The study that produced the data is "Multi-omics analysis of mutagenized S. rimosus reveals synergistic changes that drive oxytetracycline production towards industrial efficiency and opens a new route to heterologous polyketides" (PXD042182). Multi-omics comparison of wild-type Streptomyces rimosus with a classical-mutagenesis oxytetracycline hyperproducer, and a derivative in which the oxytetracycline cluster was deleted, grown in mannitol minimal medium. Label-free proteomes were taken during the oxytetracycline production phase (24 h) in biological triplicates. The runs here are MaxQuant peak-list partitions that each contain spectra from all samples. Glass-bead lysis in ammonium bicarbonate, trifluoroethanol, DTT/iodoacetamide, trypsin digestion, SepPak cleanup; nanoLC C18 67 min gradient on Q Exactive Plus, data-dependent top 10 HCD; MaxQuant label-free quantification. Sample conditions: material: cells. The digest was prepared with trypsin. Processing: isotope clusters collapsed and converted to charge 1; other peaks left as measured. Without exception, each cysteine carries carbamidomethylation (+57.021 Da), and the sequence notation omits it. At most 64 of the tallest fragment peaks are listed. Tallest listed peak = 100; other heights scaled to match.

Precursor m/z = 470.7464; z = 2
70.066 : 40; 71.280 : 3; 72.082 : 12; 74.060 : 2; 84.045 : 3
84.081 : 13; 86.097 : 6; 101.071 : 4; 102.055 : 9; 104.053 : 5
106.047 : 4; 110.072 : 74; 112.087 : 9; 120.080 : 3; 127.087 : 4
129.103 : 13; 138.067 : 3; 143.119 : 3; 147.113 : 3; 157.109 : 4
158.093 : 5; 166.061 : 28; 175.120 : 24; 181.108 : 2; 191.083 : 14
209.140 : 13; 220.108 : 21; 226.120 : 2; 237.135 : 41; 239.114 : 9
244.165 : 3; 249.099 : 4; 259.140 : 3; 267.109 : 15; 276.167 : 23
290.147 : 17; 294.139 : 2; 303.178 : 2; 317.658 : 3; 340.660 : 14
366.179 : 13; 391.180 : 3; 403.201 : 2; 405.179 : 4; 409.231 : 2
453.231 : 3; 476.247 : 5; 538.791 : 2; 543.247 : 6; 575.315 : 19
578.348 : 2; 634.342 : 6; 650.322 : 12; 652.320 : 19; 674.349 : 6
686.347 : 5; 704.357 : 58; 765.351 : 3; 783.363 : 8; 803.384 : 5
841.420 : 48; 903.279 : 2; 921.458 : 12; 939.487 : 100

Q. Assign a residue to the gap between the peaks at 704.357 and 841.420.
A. The gap is 137.063, which matches histidine (H), residue mass 137.059.

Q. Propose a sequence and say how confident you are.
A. VHEVAETR
Confidence: very high, 99%

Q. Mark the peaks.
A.
175.120: y_1
276.167: y_2
476.247: y_4
575.315: y_5
704.357: y_6
841.420: y_7
237.135: b_2
366.179: b_3
157.109: y_1-H2O
158.093: y_1-NH3
259.140: y_2-NH3
686.347: y_6-H2O
209.140: a_2
239.114: internal HE-CO
249.099: internal HE-H2O
267.109: internal HE
72.082: imm(V)
74.060: imm(T)
84.045: imm(E-H2O)
102.055: imm(E)
110.072: imm(H)
112.087: imm(R-NH3)

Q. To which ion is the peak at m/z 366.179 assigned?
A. m/z 366.179 is b_3: the first 3 residues (VHE), charge 1+.